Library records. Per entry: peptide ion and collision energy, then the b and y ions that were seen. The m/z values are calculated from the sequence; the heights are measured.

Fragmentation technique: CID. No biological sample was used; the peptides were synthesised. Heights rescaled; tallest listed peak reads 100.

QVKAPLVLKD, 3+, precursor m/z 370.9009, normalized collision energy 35
[474.292:100] [y4];
[237.650:30] [y4++];
[319.205:30] [b6++];
[375.224:24] [y3];
[262.140:20] [y2];
[442.284:13] [y8++];
[637.403:13] [b6];
[342.718:8] [y6++];
[587.376:5] [y5];
[491.818:4] [y9++];
[188.116:3] [y3++];
[228.134:3] [b2];
[356.229:3] [b3];
[134.045:2] [y1];
[425.281:2] [b8++];
[427.266:2] [b4];
[489.329:2] [b9++];
[378.237:1] [y7++]

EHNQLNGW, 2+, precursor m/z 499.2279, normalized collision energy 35
[736.337:100] [b6];
[262.119:96] [y2];
[622.294:89] [b5];
[376.162:52] [y3];
[793.359:48] [b7];
[205.097:44] [y1];
[509.210:19] [b4];
[489.246:11] [y4];
[267.109:7] [b2];
[381.152:4] [b3];
[397.183:4] [b7++];
[434.707:4] [y7++];
[731.347:4] [y6]

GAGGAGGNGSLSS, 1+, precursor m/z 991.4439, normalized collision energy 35
[863.385:100] [y11];
[886.401:64] [b12];
[799.369:43] [b11];
[678.305:36] [y8];
[806.364:19] [y10];
[564.262:17] [y6];
[621.284:12] [y7];
[542.232:10] [b8];
[686.285:10] [b10];
[749.342:10] [y9];
[599.253:9] [b9];
[450.219:7] [y5]

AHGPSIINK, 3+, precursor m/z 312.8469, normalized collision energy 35
[374.240:100] [y3];
[282.150:29] [b6++];
[187.624:20] [y3++];
[261.156:14] [y2];
[450.210:13] [b5];
[338.692:12] [b7++];
[563.294:12] [b6];
[244.166:11] [y4++];
[225.608:8] [b5++];
[487.324:7] [y4];
[395.714:2] [b8++];
[147.113:1] [y1];
[209.103:1] [b2]

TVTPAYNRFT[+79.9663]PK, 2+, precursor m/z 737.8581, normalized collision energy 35
[587.276:100] [y9++];
[728.349:98] [y5];
[637.800:74] [y10++];
[538.750:36] [y8++];
[572.248:31] [y4];
[244.166:23] [y2];
[1173.545:22] [y9];
[903.468:7] [b8];
[302.171:6] [b3];
[1005.455:6] [y7];
[1050.537:6] [b9];
[1076.492:6] [y8];
[1231.551:6] [b10];
[503.231:5] [y7++];
[1274.593:5] [y10];
[425.180:4] [y3];
[687.334:3] [y11++];
[842.392:3] [y6];
[452.238:2] [b8++];
[470.261:2] [b5];
[616.279:2] [b10++];
[633.324:2] [b6];
[664.805:2] [b11++];
[1328.604:2] [b11]

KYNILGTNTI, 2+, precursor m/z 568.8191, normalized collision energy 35
[632.377:100] [b5];
[503.272:88] [b9++];
[618.346:55] [y6];
[519.293:54] [b4];
[505.262:50] [y5];
[790.446:25] [b7];
[1005.536:20] [b9];
[904.489:16] [b8];
[689.398:11] [b6];
[731.430:11] [y7];
[233.150:7] [y2];
[347.193:7] [y3];
[406.208:7] [b3];
[448.240:5] [y4];
[292.166:4] [b2];
[845.473:4] [y8]